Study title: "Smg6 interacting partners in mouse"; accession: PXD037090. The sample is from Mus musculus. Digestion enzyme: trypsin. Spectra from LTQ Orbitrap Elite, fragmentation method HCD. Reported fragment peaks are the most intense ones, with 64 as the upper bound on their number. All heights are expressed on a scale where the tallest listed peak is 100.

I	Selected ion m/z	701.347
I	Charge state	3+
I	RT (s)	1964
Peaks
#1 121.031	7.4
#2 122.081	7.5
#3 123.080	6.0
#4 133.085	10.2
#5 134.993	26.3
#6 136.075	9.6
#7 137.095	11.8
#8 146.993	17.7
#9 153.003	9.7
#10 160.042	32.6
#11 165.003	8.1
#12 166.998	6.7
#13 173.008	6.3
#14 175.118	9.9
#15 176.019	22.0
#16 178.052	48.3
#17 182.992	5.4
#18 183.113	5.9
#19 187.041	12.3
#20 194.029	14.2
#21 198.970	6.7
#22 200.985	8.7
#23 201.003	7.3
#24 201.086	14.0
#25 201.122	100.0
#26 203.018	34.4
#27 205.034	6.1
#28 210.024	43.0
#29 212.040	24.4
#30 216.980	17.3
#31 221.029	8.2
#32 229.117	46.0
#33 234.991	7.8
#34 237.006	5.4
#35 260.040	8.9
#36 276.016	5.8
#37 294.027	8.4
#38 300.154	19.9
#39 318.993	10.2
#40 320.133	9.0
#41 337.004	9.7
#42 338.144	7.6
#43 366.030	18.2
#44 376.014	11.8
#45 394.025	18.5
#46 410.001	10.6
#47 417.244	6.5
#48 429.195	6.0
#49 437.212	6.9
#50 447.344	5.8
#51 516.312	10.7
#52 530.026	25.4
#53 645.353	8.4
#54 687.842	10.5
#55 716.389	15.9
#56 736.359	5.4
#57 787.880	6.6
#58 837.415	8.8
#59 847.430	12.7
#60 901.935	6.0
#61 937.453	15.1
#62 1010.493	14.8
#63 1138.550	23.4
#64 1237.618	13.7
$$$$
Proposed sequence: DLAEVAEHVQYMAEVIER - 99%
Modifications: none
Chemical formula: C91H144N24O31S
Intensity explained: 39%
Peak labels:
m/z 136.075: imm. Y
m/z 175.118: y1
m/z 201.122: a2
m/z 229.117: b2
m/z 300.154: b3
m/z 320.133: internal AEH-H2O
m/z 338.144: internal AEH
m/z 417.244: y3
m/z 429.195: b4
m/z 437.212: internal VAEH
m/z 516.312: y4
m/z 645.353: y5
m/z 687.842: y11++
m/z 716.389: y6
m/z 787.880: y13++
m/z 837.415: y14++
m/z 847.430: y7
m/z 901.935: y15++
m/z 937.453: y16++
m/z 1010.493: y8
m/z 1138.550: y9
m/z 1237.618: y10